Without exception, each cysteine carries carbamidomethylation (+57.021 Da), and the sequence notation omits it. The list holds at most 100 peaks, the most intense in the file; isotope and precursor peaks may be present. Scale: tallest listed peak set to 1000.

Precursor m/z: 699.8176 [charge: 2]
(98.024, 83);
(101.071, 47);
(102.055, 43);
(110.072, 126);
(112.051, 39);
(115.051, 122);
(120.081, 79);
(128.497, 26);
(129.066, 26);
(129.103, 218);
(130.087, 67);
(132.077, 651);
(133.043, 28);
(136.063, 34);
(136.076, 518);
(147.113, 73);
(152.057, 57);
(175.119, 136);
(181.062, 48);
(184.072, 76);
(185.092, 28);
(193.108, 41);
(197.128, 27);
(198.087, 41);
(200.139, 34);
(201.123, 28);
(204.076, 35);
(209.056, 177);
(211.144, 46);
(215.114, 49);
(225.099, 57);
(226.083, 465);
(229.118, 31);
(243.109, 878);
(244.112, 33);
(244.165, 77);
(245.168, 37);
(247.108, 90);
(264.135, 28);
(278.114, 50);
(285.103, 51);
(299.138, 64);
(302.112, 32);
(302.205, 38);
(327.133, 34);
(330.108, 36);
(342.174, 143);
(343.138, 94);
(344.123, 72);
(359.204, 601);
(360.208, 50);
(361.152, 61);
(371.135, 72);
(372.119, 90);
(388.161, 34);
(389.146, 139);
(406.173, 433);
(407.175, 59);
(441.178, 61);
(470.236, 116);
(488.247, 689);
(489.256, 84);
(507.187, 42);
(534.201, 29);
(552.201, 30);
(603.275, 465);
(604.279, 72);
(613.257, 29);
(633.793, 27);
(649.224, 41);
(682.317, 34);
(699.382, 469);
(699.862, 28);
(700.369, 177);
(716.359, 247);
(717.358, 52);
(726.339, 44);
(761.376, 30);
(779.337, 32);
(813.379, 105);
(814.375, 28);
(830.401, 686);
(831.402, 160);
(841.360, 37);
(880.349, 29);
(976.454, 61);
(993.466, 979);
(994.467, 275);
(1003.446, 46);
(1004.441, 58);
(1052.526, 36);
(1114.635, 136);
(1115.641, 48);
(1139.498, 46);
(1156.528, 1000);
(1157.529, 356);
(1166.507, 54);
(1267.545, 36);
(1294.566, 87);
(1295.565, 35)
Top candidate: NQYYNIDEPSR [99%]
Molecular formula: C60H87N17O22
Explained intensity: 67%
Cleavages seen: 8 of 10
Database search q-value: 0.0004
Precursor neutral mass: 1397.621 Da
Annotation: 101.071 Q immonium, 102.055 E immonium, 136.076 Y immonium, 175.119 y1, 185.092 int(PS), 201.123 int(ID-CO), 215.114 a2, 225.099 b2-H2O, 226.083 b2-NH3, 229.118 int(ID), 243.109 b2, 244.112 b2 M+1, 278.114 int(YN), 299.138 int(YY-CO), 327.133 int(YY), 342.174 y3-NH3, 359.204 y3, 360.208 y3 M+1, 388.161 b3-H2O, 389.146 b3-NH3, 406.173 b3, 407.175 b3 M+1, 441.178 int(YYN), 470.236 y4-H2O, 488.247 y4, 603.275 y5, 604.279 y5 M+1, 633.793 y10-H2O^2, 716.359 y6, 717.358 y6 M+1, 779.337 b6-NH3, 813.379 y7-NH3, 814.375 y7-NH3 M+1, 830.401 y7, 831.402 y7 M+1, 993.466 y8, 994.467 y8 M+1, 1139.498 y9-NH3, 1156.528 y9, 1157.529 y9 M+1

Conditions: The sample was obtained from Ursus arctos arctos. Sample conditions: material: blood plasma (EDTA); extract: 50K MWCO filter permeate. The digesting enzyme was trypsin. MS/MS on Q Exactive HF, fragmentation by HCD.